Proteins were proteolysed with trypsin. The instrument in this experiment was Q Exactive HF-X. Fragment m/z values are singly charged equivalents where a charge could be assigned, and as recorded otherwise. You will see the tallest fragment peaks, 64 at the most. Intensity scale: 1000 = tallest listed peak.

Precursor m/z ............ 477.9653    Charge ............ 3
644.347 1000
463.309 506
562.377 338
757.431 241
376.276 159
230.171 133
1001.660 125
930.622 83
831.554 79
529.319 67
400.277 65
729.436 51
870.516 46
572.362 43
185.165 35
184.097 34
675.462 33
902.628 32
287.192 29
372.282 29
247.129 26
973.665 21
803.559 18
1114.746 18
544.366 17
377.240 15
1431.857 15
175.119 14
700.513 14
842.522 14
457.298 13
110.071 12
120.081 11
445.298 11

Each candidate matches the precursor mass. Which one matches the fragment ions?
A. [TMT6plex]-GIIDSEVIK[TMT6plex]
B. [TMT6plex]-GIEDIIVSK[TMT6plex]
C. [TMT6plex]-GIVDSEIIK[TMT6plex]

Pick B, [TMT6plex]-GIEDIIVSK[TMT6plex]. Matched fragment ions of the b and y series: 3 for A, 10 for B and 3 for C.

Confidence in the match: 99%
Fragment assignments: 230.171 is intact tag, 287.192 is b1, 372.282 is a2, 376.276 is y1, 400.277 is b2, 445.298 is y2-18, 463.309 is y2, 529.319 is b3, 544.366 is y3-18, 562.377 is y3, 644.347 is b4, 675.462 is y4, 729.436 is a5, 757.431 is b5, 842.522 is a6, 870.516 is b6